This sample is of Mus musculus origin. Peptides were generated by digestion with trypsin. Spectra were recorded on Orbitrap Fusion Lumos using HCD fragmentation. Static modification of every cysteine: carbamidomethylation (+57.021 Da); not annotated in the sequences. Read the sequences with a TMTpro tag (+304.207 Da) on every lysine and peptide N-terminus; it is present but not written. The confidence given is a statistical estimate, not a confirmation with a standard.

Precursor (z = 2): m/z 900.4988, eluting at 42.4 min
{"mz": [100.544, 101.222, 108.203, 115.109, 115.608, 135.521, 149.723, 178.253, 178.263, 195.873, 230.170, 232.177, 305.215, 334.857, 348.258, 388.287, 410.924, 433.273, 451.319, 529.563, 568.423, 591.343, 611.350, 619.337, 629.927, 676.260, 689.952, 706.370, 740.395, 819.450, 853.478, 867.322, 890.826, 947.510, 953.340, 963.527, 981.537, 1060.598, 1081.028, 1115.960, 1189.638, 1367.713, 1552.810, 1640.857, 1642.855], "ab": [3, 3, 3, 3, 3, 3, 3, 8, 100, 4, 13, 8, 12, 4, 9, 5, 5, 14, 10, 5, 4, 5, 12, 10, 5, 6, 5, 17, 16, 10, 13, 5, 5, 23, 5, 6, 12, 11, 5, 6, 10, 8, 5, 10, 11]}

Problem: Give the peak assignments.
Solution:
451.319,y1
611.350,y2
740.395,y3
853.478,y4
981.537,y5
1367.713,y9
433.273,b1
619.337,b3
706.370,b4
819.450,b5
947.510,b6
1060.598,b7
1189.638,b8
963.527,y5-H2O
591.343,a3
305.215,cleaved tag

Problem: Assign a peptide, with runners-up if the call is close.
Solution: QGESIQLECK
Chance of being right: 0.99

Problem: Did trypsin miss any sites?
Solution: None present.

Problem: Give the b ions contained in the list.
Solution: b1, b3, b4, b5, b6, b7 and b8.

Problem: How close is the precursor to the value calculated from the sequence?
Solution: The expected m/z is 900.4945, making the error +4.8 ppm.